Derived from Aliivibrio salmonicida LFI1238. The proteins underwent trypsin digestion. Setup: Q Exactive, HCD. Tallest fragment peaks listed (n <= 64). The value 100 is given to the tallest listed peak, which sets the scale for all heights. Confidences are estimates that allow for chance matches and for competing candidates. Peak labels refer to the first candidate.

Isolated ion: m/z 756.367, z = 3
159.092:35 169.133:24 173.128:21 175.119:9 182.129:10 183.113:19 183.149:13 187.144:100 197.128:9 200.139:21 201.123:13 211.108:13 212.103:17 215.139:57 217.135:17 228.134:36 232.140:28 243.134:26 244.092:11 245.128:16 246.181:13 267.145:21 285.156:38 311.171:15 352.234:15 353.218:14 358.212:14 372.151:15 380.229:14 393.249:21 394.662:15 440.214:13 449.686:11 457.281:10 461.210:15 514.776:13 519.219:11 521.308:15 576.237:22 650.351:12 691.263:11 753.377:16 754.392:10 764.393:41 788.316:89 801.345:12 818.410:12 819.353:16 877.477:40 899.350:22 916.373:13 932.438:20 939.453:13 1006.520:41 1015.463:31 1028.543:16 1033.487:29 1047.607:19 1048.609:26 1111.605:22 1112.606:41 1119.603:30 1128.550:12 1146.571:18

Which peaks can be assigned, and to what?
159.092  immonium W
173.128  a2
175.119  y1
183.113  b2-H2O
201.123  b2
232.140  y2
311.171  internal PNV
394.662  y7²⁺
440.214  internal PNVE
449.686  y8-H2O²⁺
461.210  y4
576.237  y5
691.263  y6
788.316  y7
899.350  y8-NH3
916.373  y8

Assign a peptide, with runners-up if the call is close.
1. SLPNVELEAWLVQPDDNDGR, high, 99%

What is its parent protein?
Exported protein (VSAL_I1069, B6EIW0), residues 273 to 292.